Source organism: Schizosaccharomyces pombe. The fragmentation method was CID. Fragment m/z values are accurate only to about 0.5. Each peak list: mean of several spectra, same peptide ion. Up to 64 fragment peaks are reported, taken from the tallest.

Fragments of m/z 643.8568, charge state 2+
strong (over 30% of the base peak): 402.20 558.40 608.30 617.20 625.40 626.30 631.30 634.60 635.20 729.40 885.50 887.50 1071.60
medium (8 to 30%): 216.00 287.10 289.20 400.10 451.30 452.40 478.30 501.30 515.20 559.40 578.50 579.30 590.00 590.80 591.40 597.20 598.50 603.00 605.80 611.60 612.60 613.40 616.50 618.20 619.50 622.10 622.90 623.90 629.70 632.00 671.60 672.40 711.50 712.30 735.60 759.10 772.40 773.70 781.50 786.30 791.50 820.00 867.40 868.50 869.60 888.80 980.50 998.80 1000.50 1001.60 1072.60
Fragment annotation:
mz,ion
289.20,y2
402.20,y3
501.30,y4
558.40,y5
772.40,y7
887.50,y8
1000.50,y9
1071.60,y10
216.00,b2
287.10,b3
400.10,b4
515.20,b5
729.40,b7
885.50,b9
867.40,b9-18
980.50,b10-18
634.60,precursor-18^2
559.40,y5 iso1
1001.60,y9 iso1
1072.60,y10 iso1
Sequence: SQALDTLGVINR
Certainty: near certain
Close rivals: none found
Chemical formula: C54H95N17O19 | Calculated monoisotopic mass: 1285.6990 Da | Cleavages seen: 8 of 11 | Source protein: Paired amphipathic helix protein pst3 (pst3, O74755) | Residues the ladder does not order: S1-Q2, T6-L7, N11-R12